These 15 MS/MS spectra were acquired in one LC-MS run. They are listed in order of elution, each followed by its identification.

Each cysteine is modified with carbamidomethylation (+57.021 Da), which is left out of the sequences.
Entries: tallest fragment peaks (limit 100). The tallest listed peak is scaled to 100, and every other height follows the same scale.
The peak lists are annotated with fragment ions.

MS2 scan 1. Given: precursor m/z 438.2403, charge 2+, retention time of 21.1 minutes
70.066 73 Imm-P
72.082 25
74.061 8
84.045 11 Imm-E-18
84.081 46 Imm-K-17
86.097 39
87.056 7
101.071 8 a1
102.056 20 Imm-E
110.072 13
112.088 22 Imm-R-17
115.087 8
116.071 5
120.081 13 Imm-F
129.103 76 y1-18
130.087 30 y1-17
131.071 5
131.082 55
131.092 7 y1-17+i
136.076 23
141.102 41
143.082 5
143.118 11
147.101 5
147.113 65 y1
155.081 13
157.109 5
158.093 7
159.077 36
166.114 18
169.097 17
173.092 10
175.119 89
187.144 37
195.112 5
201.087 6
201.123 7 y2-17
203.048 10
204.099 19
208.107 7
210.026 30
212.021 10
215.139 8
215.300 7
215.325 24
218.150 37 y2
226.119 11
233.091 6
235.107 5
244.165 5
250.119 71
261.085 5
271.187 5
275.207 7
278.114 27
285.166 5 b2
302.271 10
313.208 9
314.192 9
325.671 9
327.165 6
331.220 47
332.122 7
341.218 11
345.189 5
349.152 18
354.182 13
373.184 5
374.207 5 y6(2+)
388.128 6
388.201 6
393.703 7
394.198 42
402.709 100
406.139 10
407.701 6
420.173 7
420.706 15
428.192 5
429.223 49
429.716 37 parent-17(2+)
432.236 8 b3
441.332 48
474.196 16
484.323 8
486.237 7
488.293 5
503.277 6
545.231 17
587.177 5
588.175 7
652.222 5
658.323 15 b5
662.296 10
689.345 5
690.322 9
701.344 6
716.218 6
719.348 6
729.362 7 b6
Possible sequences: {"QRFPEAK": "85%"}
Calculated monoisotopic mass: 874.4661 Da; Protein match: Sar1A, Ras superfamily GTPase (Sar1A, D7FXN4); Organism: Ectocarpus siliculosus

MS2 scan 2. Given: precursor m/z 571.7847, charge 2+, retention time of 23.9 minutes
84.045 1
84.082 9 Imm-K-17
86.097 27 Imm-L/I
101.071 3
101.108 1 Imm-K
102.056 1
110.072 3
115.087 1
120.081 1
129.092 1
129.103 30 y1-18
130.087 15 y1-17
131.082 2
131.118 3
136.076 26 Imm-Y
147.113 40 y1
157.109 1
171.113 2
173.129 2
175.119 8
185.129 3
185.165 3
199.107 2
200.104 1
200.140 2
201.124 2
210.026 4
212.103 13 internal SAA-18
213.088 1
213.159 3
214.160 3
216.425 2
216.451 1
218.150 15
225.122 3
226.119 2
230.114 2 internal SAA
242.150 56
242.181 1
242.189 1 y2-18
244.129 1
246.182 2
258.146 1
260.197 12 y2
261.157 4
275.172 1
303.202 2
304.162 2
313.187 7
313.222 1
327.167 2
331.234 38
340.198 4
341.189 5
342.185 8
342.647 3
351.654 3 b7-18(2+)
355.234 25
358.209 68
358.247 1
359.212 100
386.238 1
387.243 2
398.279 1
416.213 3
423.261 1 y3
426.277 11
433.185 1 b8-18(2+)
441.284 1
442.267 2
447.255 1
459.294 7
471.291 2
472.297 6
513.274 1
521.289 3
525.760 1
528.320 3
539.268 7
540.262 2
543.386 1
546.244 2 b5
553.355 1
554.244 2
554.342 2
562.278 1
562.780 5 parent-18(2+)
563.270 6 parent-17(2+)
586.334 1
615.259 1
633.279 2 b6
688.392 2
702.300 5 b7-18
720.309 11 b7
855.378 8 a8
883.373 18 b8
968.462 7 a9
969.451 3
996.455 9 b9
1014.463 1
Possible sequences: {"RCSAASSYLK": "99%"}
Calculated monoisotopic mass: 1141.5550 Da; Protein match: Glucose-methanol-choline oxidoreductase N-terminal domain-containing protein (Esi_0003_0214, D7FW40); Organism: Ectocarpus siliculosus

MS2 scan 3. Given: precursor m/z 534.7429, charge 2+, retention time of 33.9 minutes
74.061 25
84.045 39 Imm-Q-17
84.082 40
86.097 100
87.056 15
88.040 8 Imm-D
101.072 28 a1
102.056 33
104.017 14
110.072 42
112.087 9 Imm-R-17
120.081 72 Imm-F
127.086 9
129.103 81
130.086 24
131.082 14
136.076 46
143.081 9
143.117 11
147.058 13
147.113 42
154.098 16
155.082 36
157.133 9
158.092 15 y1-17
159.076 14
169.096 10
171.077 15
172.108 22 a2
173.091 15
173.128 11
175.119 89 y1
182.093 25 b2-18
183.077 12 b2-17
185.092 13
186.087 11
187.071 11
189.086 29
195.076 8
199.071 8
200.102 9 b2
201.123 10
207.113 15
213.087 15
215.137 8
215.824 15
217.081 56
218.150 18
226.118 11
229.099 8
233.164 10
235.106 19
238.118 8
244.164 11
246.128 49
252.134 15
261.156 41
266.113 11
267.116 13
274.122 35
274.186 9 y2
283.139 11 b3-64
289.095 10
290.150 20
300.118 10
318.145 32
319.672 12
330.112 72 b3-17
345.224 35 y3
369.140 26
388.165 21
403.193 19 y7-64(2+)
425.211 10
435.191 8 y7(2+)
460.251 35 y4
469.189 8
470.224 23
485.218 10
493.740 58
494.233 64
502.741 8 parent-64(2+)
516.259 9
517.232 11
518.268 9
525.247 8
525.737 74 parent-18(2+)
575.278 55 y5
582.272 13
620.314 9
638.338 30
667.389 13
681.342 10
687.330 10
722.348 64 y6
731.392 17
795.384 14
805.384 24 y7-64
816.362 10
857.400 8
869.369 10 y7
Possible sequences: {"QAM(+15.99)FDDAVR": "99%"}
Calculated monoisotopic mass: 1067.4706 Da; Protein match: Pyruvate carboxylase (PYC, D8LCR8); Organism: Ectocarpus siliculosus

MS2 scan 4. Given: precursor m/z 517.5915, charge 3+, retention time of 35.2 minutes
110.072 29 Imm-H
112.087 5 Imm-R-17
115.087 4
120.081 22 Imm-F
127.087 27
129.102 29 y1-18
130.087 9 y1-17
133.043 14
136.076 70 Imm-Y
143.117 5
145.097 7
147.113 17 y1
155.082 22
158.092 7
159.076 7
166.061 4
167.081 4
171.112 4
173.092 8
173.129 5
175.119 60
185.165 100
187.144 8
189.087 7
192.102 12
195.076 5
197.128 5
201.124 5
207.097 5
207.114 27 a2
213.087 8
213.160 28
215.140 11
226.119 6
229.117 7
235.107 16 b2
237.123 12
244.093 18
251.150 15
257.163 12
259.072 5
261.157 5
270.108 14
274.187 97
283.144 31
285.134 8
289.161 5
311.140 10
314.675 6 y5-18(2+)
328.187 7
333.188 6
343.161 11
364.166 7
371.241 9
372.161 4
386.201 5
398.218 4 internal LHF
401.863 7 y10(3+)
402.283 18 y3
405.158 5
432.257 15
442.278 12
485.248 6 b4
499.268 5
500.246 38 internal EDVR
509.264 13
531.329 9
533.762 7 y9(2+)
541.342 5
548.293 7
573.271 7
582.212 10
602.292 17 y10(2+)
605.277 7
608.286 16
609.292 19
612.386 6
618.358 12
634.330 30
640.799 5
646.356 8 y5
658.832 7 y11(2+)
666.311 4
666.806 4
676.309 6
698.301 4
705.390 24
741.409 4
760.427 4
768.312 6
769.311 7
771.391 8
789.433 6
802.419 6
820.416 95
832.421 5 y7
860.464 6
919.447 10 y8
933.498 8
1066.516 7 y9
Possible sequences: {"AYLHFSGEEDVRK": "99%"}
Calculated monoisotopic mass: 1549.7525 Da; Protein match: G-rich sequence factor 1 (Esi_0003_0002, D7FVS6); Organism: Ectocarpus siliculosus
Likely interfering peptide: VIDSSVVASR (2+), giving y1 = 175.119; b2 = 213.160; b3 = 328.187; y3 = 333.188; y4 = 432.257; y5 = 531.329; y6 = 618.358; y7 = 705.390; y8 = 820.416; y9 = 933.498

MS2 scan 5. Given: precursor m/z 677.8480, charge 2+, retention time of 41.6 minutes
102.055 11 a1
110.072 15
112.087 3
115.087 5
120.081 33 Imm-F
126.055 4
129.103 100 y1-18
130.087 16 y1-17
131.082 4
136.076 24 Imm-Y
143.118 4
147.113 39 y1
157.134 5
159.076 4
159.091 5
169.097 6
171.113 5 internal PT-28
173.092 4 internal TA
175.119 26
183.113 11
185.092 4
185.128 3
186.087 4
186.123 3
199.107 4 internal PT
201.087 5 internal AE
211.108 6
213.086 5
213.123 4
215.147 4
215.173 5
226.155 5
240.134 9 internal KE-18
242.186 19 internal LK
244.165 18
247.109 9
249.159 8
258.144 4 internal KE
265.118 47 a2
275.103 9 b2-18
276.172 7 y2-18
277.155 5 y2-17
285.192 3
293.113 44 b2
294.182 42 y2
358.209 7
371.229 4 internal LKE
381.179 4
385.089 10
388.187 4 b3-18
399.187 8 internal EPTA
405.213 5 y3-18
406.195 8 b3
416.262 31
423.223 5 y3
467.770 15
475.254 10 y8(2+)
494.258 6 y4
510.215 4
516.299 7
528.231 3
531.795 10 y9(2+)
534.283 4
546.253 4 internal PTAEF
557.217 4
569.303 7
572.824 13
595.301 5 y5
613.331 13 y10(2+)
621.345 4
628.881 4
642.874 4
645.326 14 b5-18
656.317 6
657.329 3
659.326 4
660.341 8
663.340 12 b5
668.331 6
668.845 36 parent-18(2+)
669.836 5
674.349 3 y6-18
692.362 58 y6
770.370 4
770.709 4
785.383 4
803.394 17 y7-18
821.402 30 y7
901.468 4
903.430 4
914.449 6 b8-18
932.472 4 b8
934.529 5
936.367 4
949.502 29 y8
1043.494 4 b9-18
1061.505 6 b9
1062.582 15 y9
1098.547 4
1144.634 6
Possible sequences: {"EYLKEPTAEFK": "99%"}
Calculated monoisotopic mass: 1353.6816 Da; Protein match: Uncharacterized protein (Esi_0223_0035, D7FRY6); Organism: Ectocarpus siliculosus

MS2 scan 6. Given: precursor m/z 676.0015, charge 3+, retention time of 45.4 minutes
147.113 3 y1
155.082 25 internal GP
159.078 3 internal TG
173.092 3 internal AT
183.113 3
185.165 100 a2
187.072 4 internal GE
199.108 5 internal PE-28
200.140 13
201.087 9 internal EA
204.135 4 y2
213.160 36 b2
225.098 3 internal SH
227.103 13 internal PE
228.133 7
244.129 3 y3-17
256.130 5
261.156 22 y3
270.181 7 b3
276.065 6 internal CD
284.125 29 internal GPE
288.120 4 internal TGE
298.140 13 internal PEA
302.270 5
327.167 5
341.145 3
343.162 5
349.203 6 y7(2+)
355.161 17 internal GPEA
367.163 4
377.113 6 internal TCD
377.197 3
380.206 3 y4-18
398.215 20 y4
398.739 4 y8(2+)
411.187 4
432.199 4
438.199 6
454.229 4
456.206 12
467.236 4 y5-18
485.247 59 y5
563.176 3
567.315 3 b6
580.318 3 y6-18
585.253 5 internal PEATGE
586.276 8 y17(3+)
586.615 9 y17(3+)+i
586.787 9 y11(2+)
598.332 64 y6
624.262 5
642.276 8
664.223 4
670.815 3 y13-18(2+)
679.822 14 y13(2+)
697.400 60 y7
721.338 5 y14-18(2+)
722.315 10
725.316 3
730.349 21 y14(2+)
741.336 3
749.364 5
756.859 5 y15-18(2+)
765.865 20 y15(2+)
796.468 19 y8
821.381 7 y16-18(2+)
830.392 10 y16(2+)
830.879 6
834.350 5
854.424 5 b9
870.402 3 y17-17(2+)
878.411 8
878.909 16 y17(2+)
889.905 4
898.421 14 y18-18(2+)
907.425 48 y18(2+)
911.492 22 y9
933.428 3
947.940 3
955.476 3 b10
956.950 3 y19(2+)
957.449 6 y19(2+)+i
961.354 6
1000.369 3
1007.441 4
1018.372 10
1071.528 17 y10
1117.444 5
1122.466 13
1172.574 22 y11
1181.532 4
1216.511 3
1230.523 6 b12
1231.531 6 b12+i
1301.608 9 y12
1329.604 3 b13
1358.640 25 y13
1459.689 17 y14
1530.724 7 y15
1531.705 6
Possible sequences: {"IVGPEATGETCDVVISHGGK": "99%"}
Calculated monoisotopic mass: 2024.9837 Da; Protein match: ferredoxin--NADP(+) reductase (Esi_0112_0005, D8LCX8); Organism: Ectocarpus siliculosus
Likely interfering peptide: NLDEGVTEDAMR (2+), giving b2 = 228.133; b3 = 343.162; y3 = 377.197; y6 = 722.315; y9 = 1007.441

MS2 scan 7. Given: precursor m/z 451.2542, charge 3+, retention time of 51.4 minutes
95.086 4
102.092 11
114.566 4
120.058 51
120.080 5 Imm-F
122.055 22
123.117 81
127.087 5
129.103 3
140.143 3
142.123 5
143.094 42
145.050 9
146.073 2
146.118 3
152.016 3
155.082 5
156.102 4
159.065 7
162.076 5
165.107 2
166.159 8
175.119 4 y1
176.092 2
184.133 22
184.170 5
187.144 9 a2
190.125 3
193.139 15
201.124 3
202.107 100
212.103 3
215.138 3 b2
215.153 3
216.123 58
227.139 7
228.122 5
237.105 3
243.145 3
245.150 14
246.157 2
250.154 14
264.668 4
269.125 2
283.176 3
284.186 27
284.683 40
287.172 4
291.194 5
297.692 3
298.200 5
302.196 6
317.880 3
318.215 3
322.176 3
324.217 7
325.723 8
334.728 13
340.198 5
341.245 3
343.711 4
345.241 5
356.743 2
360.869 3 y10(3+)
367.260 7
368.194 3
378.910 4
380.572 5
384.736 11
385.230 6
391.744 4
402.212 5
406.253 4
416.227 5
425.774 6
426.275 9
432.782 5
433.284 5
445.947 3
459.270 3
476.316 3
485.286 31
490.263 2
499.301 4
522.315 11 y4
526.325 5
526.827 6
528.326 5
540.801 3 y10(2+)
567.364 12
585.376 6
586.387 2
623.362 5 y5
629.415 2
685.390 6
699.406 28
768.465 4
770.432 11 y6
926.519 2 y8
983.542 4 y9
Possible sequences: {"ITGPGGVFTPHLR": "90%"}
Calculated monoisotopic mass: 1350.7408 Da; Protein match: 5'-nucleotidase (Esi_0167_0081, D8LGH6); Organism: Ectocarpus siliculosus

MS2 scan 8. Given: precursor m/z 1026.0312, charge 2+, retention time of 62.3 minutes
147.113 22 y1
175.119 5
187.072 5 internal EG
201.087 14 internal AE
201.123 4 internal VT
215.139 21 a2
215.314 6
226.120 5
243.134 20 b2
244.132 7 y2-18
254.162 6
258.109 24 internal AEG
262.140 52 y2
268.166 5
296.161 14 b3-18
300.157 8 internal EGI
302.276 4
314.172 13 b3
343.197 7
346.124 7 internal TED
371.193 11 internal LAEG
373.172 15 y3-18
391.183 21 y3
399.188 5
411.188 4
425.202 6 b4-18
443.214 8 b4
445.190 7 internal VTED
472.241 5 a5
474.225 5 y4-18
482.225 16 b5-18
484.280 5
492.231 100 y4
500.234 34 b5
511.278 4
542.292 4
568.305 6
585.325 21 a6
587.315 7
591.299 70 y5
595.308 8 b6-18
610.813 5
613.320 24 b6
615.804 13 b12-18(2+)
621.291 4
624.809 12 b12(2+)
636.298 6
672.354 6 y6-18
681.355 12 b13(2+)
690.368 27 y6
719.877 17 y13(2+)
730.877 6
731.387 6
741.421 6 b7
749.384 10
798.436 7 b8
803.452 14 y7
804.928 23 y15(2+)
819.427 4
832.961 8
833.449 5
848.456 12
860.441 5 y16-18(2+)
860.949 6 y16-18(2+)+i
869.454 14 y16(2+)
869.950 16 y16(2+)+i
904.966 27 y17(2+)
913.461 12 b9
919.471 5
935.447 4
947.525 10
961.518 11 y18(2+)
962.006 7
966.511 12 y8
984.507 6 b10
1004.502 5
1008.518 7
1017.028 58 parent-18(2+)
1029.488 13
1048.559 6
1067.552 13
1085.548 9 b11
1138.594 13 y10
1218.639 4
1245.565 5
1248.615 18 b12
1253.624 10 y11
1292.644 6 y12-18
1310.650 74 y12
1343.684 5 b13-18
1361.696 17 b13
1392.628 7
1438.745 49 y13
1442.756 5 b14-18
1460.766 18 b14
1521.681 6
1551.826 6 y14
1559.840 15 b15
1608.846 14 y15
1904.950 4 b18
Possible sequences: {"ELAEGIKGDATYLVVTEDK": "99%"}
Calculated monoisotopic mass: 2050.0470 Da; Protein match: plastoquinol--plastocyanin reductase (PETC, D7FL45); Organism: Ectocarpus siliculosus

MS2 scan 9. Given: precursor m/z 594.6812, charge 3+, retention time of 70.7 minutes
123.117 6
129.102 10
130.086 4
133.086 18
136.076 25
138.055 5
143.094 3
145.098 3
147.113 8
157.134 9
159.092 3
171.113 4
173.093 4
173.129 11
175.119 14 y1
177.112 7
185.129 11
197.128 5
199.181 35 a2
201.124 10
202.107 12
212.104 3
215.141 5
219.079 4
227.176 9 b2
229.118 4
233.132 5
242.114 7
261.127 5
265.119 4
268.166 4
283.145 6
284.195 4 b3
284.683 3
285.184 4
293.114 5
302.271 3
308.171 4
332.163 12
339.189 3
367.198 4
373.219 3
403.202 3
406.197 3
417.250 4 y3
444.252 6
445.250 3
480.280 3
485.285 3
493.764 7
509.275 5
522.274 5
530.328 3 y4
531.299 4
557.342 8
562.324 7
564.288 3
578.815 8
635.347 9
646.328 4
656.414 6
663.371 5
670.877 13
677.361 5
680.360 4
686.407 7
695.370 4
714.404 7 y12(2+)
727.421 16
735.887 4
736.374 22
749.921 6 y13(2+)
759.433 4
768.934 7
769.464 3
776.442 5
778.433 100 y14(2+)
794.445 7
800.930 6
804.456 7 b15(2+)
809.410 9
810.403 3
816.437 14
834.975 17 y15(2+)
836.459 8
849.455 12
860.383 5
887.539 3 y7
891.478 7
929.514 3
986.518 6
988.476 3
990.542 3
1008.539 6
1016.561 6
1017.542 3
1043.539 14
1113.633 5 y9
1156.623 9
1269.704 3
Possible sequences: {"LLGAGTRPEPFLLIER": "99%"}
Calculated monoisotopic mass: 1781.0200 Da; Protein match: Serine/threonine-protein kinase CTR1 (PK, D8LRV2); Organism: Ectocarpus siliculosus
Likely interfering peptide: IAM(+15.99)LAILGHITAQNFR (3+), giving b2 = 185.129; b3 = 332.163; b4 = 445.250; y4 = 564.288; y6 = 736.374; y7 = 849.455; y8 = 986.518; y9 = 1043.539; y10 = 1156.623; y11 = 1269.704

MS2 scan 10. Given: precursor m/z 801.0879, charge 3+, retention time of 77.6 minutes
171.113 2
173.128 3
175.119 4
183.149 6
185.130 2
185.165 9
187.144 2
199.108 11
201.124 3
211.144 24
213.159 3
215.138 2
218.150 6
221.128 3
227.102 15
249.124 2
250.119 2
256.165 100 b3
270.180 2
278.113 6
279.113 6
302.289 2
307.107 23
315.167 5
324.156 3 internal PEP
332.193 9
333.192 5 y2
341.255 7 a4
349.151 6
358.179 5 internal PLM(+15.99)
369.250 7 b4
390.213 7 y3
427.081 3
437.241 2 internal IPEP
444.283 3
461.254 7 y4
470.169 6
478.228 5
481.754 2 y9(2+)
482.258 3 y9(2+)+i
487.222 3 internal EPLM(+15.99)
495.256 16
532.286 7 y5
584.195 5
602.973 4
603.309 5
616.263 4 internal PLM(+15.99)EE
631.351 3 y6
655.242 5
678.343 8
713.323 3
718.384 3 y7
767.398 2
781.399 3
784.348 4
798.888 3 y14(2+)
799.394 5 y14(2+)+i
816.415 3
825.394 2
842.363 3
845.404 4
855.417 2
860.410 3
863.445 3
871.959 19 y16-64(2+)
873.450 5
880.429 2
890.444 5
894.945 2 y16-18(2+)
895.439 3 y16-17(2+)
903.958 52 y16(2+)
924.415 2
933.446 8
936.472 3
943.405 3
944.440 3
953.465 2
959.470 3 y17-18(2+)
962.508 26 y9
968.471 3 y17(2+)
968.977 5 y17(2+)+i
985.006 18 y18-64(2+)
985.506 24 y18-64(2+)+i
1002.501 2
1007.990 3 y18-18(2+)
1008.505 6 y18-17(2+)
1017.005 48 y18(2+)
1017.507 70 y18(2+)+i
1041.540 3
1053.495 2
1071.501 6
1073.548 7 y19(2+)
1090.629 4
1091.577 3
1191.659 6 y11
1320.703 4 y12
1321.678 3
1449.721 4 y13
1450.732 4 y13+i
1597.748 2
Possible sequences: {"GVVIPEPLM(+15.99)EETKPFSVAAGWK": "99%"}
Calculated monoisotopic mass: 2400.2399 Da; Protein match: Uncharacterized protein (Esi_0019_0152, D8LHB2); Organism: Ectocarpus siliculosus

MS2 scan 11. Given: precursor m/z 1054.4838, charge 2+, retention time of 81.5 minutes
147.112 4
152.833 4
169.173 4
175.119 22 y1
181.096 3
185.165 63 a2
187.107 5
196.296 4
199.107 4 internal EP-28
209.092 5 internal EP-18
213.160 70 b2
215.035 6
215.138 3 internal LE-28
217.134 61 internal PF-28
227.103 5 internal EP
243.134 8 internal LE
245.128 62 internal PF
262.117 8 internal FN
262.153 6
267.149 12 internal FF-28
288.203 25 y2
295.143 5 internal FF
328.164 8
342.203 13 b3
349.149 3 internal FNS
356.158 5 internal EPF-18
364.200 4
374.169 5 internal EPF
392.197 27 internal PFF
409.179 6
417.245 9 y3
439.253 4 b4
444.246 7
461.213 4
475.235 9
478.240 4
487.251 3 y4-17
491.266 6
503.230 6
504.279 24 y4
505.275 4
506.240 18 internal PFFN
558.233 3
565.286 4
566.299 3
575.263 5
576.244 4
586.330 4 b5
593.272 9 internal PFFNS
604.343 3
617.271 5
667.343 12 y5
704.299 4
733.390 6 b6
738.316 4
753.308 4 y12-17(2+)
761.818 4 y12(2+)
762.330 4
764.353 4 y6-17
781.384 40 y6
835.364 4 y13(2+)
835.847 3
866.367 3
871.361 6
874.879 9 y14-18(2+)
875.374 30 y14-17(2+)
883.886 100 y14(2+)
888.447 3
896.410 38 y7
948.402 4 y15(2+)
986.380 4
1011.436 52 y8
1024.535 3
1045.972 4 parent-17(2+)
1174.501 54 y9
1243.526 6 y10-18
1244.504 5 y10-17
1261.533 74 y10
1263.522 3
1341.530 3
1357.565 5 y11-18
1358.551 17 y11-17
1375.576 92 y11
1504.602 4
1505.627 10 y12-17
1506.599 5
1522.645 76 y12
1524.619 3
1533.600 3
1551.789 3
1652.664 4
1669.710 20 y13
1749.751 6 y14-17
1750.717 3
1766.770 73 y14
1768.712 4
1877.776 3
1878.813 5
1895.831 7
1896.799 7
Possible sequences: {"VLEPFFNSYDDNYSELR": "99%"}
Calculated monoisotopic mass: 2106.9535 Da; Protein match: H(+)-transporting two-sector ATPase (Esi_0165_0035, D8LGA9); Organism: Ectocarpus siliculosus

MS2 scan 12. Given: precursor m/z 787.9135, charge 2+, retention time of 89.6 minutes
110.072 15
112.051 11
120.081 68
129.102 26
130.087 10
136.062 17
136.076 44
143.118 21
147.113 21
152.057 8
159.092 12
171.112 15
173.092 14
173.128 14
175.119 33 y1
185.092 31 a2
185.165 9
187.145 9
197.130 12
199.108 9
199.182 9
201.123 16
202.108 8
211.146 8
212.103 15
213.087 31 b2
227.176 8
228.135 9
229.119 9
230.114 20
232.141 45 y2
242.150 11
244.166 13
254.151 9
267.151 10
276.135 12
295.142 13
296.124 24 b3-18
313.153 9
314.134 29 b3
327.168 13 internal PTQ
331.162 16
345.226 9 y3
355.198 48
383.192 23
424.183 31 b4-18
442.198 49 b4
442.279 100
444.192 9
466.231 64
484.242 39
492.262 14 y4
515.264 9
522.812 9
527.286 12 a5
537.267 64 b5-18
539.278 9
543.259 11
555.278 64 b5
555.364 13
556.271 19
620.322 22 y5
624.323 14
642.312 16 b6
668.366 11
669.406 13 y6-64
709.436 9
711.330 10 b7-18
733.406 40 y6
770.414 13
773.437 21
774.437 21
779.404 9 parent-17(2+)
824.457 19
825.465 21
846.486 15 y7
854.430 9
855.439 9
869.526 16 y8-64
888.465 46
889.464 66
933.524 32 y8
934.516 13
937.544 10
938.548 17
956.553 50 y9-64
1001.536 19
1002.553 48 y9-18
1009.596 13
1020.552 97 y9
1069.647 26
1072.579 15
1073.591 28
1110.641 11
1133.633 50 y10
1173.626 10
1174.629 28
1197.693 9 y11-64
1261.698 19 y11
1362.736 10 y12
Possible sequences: {"DPTQLSSILQM(+15.99)IGR": "99%"}
Calculated monoisotopic mass: 1573.8134 Da; Protein match: UV excision repair protein RAD23B homolog (Rad23, D7FMK9); Organism: Ectocarpus siliculosus

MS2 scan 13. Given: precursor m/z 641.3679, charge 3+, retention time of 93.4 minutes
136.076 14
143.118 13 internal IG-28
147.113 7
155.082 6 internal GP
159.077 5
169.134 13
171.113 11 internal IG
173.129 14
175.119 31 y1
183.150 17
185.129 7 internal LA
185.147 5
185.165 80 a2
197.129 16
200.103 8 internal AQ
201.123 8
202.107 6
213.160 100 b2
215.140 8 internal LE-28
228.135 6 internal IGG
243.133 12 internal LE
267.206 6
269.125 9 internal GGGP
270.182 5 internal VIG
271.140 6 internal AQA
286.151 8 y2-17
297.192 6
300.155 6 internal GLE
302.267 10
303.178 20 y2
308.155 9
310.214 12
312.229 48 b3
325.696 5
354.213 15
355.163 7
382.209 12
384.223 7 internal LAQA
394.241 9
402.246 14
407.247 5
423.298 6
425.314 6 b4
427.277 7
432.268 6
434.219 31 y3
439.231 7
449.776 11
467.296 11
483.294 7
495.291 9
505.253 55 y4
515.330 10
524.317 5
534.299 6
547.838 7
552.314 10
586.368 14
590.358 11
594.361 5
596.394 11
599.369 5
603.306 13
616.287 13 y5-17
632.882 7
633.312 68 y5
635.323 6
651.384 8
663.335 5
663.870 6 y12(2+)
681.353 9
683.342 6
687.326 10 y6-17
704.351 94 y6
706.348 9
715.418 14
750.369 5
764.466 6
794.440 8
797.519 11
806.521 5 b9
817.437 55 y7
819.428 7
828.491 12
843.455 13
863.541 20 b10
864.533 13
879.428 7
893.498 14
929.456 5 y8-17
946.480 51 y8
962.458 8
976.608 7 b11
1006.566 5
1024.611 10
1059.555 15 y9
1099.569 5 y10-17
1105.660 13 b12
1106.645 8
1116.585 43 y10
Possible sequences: {"LVVIGGGPIGLELAQAMQR": "99%"}
Calculated monoisotopic mass: 1921.0819 Da; Protein match: Mercuric reductase A (Esi_0098_0083, D7G9I3); Organism: Ectocarpus siliculosus

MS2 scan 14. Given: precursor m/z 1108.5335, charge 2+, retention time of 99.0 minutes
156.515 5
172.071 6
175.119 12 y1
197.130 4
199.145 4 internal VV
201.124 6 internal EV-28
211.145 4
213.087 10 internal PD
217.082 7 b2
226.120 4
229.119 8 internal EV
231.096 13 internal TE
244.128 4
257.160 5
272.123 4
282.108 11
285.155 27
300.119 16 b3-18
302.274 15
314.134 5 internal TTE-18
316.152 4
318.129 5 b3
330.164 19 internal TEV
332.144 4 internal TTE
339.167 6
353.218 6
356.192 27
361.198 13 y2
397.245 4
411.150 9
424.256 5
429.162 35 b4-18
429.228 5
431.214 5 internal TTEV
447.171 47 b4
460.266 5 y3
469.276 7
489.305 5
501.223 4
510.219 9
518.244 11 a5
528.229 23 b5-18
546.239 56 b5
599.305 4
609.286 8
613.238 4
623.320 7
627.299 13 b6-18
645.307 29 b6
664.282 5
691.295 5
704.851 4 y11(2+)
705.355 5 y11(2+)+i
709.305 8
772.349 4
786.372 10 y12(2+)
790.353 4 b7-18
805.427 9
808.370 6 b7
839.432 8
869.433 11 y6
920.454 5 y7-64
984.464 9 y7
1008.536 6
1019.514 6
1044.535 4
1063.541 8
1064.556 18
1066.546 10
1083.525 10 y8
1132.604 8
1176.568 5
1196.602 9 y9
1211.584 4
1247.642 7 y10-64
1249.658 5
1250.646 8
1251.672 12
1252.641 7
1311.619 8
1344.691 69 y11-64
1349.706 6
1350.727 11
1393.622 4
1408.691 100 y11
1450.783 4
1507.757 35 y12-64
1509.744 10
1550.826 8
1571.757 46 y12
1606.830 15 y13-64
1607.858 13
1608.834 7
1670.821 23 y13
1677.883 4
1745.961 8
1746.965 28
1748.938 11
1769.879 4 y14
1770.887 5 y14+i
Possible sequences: {"DTTEVVYPDIVDM(+15.99)VYVWR": "99%"}
Calculated monoisotopic mass: 2215.0507 Da; Protein match: YdbS-like PH domain-containing protein (Esi_0343_0032, D7FYG7); Organism: Ectocarpus siliculosus
Likely interfering peptide: NGLALPVTVVSVGPCFITQLK (2+), giving b2 = 172.071; b3 = 285.155; b4 = 356.192; b5 = 469.276; y4 = 489.305; y11 = 1249.658

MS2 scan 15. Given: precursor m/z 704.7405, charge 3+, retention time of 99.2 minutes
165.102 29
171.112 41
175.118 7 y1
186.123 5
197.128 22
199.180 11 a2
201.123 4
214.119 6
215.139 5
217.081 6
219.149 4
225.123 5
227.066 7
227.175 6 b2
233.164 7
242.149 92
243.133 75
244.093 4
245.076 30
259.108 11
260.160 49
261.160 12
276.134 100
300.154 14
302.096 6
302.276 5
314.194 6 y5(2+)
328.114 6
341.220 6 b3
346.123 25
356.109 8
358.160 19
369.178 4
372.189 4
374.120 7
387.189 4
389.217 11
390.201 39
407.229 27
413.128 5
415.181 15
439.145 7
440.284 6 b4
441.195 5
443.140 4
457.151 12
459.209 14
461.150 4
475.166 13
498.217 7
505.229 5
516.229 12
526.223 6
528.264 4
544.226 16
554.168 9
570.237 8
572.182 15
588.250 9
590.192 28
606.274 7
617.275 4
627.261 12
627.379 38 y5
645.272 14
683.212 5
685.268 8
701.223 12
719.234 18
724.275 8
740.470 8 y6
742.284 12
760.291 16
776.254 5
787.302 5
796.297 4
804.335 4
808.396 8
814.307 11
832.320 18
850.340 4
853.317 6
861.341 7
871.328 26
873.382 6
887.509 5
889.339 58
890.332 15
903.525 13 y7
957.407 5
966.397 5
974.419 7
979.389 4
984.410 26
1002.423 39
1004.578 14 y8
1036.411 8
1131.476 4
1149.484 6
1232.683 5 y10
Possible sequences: {"LINVVNVQDITYLPLIER": "90%"}
Calculated monoisotopic mass: 2111.1990 Da; Protein match: Acetolactate synthase small subunit (ilvH, D1J7C0); Organism: Ectocarpus siliculosus

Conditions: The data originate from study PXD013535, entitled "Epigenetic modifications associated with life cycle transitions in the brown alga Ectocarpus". In terms of species, the sample is from Ectocarpus siliculosus. Sample details: strain: Ec32; material: histones from isolated nuclei; extract: acid-extracted histones, SDS-PAGE gel band, protease digest. Protein digestion was performed with trypsin. Recorded with HCD fragmentation (instrument: Q Exactive HF-X).